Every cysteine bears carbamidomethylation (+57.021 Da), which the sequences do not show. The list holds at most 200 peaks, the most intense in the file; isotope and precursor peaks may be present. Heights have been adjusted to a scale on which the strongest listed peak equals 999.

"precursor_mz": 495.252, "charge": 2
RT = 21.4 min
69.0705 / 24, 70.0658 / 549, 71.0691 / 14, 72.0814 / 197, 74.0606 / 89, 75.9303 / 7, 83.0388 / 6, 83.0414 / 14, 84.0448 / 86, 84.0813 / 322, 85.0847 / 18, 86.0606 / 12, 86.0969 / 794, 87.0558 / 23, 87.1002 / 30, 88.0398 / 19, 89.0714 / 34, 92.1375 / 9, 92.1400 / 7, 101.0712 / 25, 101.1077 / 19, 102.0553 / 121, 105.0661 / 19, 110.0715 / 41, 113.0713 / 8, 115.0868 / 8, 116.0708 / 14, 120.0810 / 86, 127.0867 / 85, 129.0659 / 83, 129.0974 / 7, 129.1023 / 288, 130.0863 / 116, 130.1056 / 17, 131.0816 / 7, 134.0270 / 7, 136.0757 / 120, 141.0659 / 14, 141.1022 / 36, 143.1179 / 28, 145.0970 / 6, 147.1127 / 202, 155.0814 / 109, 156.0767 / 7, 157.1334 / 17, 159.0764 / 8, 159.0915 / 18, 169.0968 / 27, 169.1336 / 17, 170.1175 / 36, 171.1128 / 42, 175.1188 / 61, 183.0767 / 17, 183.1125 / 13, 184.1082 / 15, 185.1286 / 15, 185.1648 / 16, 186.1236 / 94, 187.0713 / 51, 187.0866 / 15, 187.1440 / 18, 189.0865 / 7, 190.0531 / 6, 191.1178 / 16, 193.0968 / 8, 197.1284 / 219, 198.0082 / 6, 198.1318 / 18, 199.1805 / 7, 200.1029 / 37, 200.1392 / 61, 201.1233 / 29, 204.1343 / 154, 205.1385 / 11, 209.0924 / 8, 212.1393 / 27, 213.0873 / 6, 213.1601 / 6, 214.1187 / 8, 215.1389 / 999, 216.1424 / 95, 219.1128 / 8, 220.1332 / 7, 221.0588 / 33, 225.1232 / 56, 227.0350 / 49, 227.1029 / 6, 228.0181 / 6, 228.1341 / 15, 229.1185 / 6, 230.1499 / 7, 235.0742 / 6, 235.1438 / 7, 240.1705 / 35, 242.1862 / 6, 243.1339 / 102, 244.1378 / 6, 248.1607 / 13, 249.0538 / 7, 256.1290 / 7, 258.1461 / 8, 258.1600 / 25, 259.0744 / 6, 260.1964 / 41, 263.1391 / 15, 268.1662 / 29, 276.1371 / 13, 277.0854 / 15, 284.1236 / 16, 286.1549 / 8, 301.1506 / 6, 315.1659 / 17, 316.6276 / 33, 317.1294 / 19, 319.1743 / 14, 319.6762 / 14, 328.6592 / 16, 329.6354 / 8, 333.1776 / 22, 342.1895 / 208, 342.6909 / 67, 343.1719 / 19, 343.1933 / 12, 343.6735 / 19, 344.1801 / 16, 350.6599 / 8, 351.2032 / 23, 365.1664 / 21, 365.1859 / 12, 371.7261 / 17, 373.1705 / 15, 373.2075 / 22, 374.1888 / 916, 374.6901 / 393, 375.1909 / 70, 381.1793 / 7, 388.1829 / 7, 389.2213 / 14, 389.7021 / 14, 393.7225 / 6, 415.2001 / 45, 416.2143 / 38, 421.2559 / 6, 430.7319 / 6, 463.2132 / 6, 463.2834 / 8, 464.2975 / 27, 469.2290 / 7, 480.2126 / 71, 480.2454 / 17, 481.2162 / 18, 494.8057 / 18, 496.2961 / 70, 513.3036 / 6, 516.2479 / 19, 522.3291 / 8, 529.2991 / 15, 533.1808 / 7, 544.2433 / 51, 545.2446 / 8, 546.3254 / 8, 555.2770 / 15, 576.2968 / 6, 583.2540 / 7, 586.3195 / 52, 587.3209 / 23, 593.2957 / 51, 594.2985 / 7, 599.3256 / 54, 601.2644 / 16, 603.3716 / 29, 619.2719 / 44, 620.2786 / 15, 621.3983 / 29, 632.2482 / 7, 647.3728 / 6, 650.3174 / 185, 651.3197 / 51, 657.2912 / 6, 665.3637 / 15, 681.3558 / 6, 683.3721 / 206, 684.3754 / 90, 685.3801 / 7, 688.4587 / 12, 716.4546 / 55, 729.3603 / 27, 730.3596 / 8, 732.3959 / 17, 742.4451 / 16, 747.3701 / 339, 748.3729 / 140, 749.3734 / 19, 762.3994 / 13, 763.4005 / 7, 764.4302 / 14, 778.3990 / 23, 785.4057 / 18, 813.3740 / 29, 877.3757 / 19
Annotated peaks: 147.1127 y1+ +K | 204.1343 y2+ +G | 333.1776 y3+ +E | 480.2126 y4+ +M(ox) | 593.2957 y5+ +I | 650.3174 y6+ +G | 747.3701 y7+ +P | 374.1888 y7++ | 430.7319 y8++ +I | 243.1339 b2+ +EI | 129.1023 y1-H2O+ | 130.0863 y1-NH3+ | 186.1236 y2-H2O+ | 315.1659 y3-H2O+ | 416.2143 y4-CH4SO+ | 529.2991 y5-CH4SO+ | 586.3195 y6-CH4SO+ | 683.3721 y7-CH4SO+ | 729.3603 y7-H2O+ | 342.1895 y7-CH4SO++ | 365.1859 y7-H2O++ | 225.1232 b2-H2O+ | 102.0553 a1+ | 215.1389 a2+ | 127.0867 internal-PG-CO | 143.1179 internal-GI-CO | 155.0814 internal-PG | 159.0764 internal-EG-CO | 171.1128 internal-GI | 187.0713 internal-EG | 259.0744 internal-M(ox)E-H2O | 268.1662 internal-IPG | 277.0854 internal-M(ox)E | 415.2001 internal-PGIM(ox) | 544.2433 internal-PGIM(ox)E | 601.2644 internal-PGIM(ox)EG | 70.0658 immonium P | 84.0448 immonium E-H2O | 84.0813 immonium K-NH3 | 86.0969 immonium L/I | 101.1077 immonium K | 71.0691 immonium P iso1 | 85.0847 immonium K-NH3 iso1 | 87.1002 immonium L/I iso1 | 130.1056 y1-H2O+ iso1 | 205.1385 y2+ iso1 | 216.1424 a2+ iso1 | 244.1378 b2+ iso1 | 342.6909 y7-CH4SO++ iso1 | 343.1933 y7-CH4SO++ iso2 | 374.6901 y7++ iso1 | 375.1909 y7++ iso2 | 481.2162 y4+ iso1 | 545.2446 internal-PGIM(ox)E iso1 | 587.3209 y6-CH4SO+ iso1 | 594.2985 y5+ iso1 | 651.3197 y6+ iso1 | 684.3754 y7-CH4SO+ iso1 | 685.3801 y7-CH4SO+ iso2 | 730.3596 y7-H2O+ iso1 | 748.3729 y7+ iso1 | 749.3734 y7+ iso2
Top candidate: EIPGIM(ox)EGK, probability 0.99
Bonds covered: 8 of 8 | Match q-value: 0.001 | Organism: Tepidimicrobium xylanilyticum | Measured neutral mass: 988.489 Da | Residues whose order the peaks leave open: none

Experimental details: The sample: organism: SEM1b microbial consortium (Ruminiclostridium thermocellum, Coprothermobacter proteolyticus, Methanothermobacter thermautotrophicus and others); material: cells from culture; medium: spruce cellulose medium; time: 23 h. Enzyme: trypsin. Instrument and fragmentation method: Q Exactive, HCD.